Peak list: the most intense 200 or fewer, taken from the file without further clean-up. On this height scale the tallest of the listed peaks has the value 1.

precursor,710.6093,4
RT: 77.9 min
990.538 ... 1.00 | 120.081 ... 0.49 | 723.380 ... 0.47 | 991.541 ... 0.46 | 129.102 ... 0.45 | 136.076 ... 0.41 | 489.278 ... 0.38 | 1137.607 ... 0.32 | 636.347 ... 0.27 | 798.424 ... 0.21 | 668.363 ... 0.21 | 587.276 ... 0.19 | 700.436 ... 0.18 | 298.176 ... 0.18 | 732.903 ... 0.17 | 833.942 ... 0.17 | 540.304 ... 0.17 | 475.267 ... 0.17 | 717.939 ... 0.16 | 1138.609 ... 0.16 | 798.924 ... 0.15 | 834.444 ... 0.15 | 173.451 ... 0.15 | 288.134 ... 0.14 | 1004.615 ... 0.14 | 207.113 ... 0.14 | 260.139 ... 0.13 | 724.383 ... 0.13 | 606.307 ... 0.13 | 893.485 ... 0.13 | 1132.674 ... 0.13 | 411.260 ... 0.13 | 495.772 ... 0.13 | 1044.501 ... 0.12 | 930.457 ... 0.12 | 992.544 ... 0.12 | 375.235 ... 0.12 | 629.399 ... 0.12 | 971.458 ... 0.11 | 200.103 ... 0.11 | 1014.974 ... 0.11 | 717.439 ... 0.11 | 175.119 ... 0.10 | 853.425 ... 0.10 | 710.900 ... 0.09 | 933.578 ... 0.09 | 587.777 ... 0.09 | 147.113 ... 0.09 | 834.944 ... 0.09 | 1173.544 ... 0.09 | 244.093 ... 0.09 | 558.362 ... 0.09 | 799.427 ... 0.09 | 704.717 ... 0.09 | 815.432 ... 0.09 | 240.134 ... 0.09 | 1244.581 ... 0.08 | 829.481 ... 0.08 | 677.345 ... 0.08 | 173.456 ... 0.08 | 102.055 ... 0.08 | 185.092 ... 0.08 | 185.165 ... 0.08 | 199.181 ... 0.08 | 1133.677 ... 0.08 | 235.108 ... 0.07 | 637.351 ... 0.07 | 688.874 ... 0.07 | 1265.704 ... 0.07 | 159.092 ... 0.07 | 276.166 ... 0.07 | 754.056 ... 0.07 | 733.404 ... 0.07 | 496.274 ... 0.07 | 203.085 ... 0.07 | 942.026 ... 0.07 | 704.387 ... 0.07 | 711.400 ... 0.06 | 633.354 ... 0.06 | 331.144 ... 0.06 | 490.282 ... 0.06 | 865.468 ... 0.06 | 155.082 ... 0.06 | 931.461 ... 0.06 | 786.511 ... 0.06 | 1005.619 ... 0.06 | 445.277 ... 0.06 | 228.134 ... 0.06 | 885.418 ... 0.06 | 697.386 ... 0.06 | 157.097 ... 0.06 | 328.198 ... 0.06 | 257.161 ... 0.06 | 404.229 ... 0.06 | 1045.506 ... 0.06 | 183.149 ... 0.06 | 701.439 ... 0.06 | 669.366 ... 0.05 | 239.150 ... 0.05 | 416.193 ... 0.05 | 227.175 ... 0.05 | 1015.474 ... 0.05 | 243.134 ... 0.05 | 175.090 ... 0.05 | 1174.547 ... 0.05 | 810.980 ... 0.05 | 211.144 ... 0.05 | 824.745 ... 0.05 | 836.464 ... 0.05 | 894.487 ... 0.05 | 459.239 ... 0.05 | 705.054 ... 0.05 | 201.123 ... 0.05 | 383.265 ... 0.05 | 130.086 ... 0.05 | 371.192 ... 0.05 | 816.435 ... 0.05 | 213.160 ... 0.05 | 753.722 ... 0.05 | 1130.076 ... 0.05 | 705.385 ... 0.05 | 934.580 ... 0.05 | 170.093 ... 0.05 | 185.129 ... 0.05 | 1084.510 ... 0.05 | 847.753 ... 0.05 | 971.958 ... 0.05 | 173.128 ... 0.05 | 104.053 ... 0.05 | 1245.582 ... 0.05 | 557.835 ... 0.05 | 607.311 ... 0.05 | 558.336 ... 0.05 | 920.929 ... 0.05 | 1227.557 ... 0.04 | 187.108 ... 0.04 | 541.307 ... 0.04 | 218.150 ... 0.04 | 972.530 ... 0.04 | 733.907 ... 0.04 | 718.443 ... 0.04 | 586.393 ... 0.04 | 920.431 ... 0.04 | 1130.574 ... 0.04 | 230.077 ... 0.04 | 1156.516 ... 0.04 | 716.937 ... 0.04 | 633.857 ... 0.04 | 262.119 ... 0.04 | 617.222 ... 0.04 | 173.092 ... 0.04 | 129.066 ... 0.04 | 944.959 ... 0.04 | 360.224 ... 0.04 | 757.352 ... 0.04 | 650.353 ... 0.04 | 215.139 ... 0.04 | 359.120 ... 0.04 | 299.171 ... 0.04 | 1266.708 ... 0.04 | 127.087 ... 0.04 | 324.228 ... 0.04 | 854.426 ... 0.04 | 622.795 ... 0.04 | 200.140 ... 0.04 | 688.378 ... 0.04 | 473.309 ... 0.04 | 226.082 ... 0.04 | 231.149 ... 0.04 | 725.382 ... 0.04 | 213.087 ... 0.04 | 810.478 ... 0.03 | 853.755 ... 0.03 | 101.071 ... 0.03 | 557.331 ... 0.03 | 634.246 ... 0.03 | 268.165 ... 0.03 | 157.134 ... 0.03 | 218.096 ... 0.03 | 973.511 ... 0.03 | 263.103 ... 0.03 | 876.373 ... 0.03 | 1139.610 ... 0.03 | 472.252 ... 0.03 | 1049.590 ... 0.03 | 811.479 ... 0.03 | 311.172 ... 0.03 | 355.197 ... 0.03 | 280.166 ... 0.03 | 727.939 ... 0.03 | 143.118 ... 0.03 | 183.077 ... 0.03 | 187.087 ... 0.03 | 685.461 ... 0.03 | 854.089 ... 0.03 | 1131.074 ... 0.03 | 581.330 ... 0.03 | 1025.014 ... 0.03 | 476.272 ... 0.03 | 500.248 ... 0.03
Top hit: SPILEQFDNEAMAQKFPGLSFNVTR (prob. 0.98)
Mods: none; Elemental formula: C127H195N33O39S; Theoretical neutral mass: 2838.4011 Da; Precursor mass error: +2.5 ppm; Matched intensity: 60%; Bond coverage: 23 of 24; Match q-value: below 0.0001; Protein: YkgG-like protein (SMUL_1317, A0AA86DXW8); Residues: 52-76; Measured neutral mass: 2838.408 Da
Assignments:
101.07 imm Q
102.06 imm E
104.05 imm M
120.08 imm F
127.09 internal PG-CO
155.08 internal PG
157.10 a2
173.13 internal LS-CO
175.09 internal AM-CO
175.12 y1
183.15 internal PI-CO
185.09 b2
199.18 internal IL-CO
200.10 internal AQ
201.12 internal LS
203.09 internal AM
207.11 internal SF-CO
211.14 internal PI
215.14 internal LE-CO
226.08 internal NE-H2O
227.18 internal IL
230.08 internal DN
235.11 internal SF
243.13 internal LE
244.09 internal NE
257.16 internal QK
262.12 internal FN
263.10 internal FD
268.17 internal PGL
276.17 y2
280.17 b3-H2O
298.18 b3
324.23 internal PIL
328.20 internal AQK
331.14 internal MAQ
355.20 internal PGLS
359.12 internal DNE
371.19 internal LEQ
375.24 y3
383.27 a4
404.23 internal QKF
411.26 b4
459.24 internal MAQK
472.25 y4-NH3
475.27 internal AQKF
476.27 internal AQKF 13C
489.28 y4
490.28 y4 13C
495.77 y9^2+
496.27 y9^2+ 13C
540.30 b5
541.31 b5 13C
581.33 internal PILEQ
633.35 y11^2+
633.86 y11^2+ 13C
636.35 y5
637.35 y5 13C
650.35 b6-H2O
668.36 b6
669.37 b6 13C
688.38 y12-H2O^2+
688.87 y12-NH3^2+
697.39 y12^2+
723.38 y6
724.38 y6 13C
725.38 y6 13C2
732.90 y13^2+
733.40 y13^2+ 13C
733.91 y13^2+ 13C2
798.42 y14^2+
798.92 y14^2+ 13C
799.43 y14^2+ 13C2
815.43 b7
816.44 b7 13C
833.94 y15^2+
834.44 y15^2+ 13C
834.94 y15^2+ 13C2
836.46 y7
893.49 y8
894.49 y8 13C
930.46 b8
931.46 b8 13C
972.53 y9-H2O
973.51 y9-NH3
990.54 y9
991.54 y9 13C
992.54 y9 13C2
1044.50 b9
1045.51 b9 13C
1137.61 y10
1138.61 y10 13C
1139.61 y10 13C2
1156.52 b10-NH3
1173.54 b10
1174.55 b10 13C
1227.56 b11-NH3
1244.58 b11
1245.58 b11 13C
1265.70 y11
1266.71 y11 13C

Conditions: Species in the dataset: Sulfurospirillum multivorans and Sulfurospirillum cavolei NBRC 109482. Sample details: material: cells; extract: crude extract, short SDS gel cleanup. The protease used was trypsin. MS/MS on Orbitrap Fusion, fragmentation by HCD.